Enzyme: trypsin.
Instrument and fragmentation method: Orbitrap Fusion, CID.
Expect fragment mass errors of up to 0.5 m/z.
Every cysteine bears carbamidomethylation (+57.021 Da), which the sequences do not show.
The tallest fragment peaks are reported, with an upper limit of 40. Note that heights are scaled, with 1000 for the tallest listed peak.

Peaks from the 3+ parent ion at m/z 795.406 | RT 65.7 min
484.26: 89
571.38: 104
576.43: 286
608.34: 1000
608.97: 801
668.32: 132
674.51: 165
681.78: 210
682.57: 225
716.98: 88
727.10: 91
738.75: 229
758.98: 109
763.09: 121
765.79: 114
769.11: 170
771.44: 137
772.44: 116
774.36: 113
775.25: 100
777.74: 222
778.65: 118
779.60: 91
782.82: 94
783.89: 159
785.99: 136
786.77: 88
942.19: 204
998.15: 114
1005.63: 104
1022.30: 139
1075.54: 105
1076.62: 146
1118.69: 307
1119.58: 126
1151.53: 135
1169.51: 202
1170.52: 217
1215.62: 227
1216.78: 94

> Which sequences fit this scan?
ESTAIKDYNFPPM[Oxidation]TVIGELDK, 0.99

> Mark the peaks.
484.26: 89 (b_5-H2O)
571.38: 104 (none)
576.43: 286 (b_10-H2O++)
608.34: 1000 (y_11++)
608.97: 801 (none)
668.32: 132 (none)
674.51: 165 (y_6)
681.78: 210 (y_12++)
682.57: 225 (b_12++)
716.98: 88 (none)
727.10: 91 (none)
738.75: 229 (y_13++)
758.98: 109 (none)
763.09: 121 (none)
765.79: 114 (none)
769.11: 170 (none)
771.44: 137 (none)
772.44: 116 (none)
774.36: 113 (none)
775.25: 100 (none)
777.74: 222 (none)
778.65: 118 (none)
779.60: 91 (none)
782.82: 94 (none)
783.89: 159 (none)
785.99: 136 (none)
786.77: 88 (none)
942.19: 204 (y_16++)
998.15: 114 (none)
1005.63: 104 (b_18++)
1022.30: 139 (b_9)
1075.54: 105 (none)
1076.62: 146 (none)
1118.69: 307 (y_10)
1119.58: 126 (none)
1151.53: 135 (b_10-H2O)
1169.51: 202 (b_10)
1170.52: 217 (none)
1215.62: 227 (y_11)
1216.78: 94 (y_11 iso1)